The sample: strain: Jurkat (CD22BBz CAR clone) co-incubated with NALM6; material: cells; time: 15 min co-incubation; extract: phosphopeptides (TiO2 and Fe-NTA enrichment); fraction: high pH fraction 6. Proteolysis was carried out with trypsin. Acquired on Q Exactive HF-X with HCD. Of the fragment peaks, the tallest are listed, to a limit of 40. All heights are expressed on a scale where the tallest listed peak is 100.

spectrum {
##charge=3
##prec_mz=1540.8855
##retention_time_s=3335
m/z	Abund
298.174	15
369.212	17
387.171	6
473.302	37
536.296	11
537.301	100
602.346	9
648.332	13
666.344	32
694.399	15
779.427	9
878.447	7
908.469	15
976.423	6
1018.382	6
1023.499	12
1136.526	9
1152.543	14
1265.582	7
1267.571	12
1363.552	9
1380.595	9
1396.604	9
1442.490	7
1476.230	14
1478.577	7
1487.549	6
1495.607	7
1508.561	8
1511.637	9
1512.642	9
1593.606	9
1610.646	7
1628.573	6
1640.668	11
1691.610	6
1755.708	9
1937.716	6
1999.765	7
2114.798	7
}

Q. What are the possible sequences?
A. NAK[Label:2H(4)]K[Label:2H(4)]EDS[Phospho]DEEEDDDS[Phospho]EEDEEDDEDEDEDEDEIEPAAM[Oxidation]K[Label:2H(4)] - 0.99

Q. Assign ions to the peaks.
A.
m/z 298.17: y2
m/z 369.21: y3
m/z 387.17: internal PAAM[Oxidation]
m/z 473.30: y5-CH4SO
m/z 537.30: y5
m/z 602.35: y6-CH4SO
m/z 648.33: y6-H2O
m/z 666.34: y6
m/z 694.40: b6
m/z 779.43: y7
m/z 878.45: b8-H3PO4
m/z 908.47: y8
m/z 976.42: b8
m/z 1018.38: b17-H3PO4^2+
m/z 1023.50: y9
m/z 1136.53: b10-H3PO4
m/z 1152.54: y10
m/z 1265.58: b11-H3PO4
m/z 1267.57: y11
m/z 1363.55: b11
m/z 1380.60: b12-H3PO4
m/z 1396.60: y12
m/z 1478.58: b12
m/z 1511.64: y13
m/z 1512.64: y13 13C
m/z 1593.61: b13
m/z 1610.65: b14-H3PO4
m/z 1640.67: y14
m/z 1691.61: b14-NH3
m/z 1755.71: y15
m/z 1999.77: y17
m/z 2114.80: y18

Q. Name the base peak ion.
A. m/z 537.301 is assigned as y5, that is, the last 5 residues (PAAMK), charge 1+.

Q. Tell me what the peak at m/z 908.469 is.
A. For m/z 908.469, the assignment is y8: the last 8 residues (EIEPAAMK), charge 1+.

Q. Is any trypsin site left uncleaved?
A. Zero missed sites.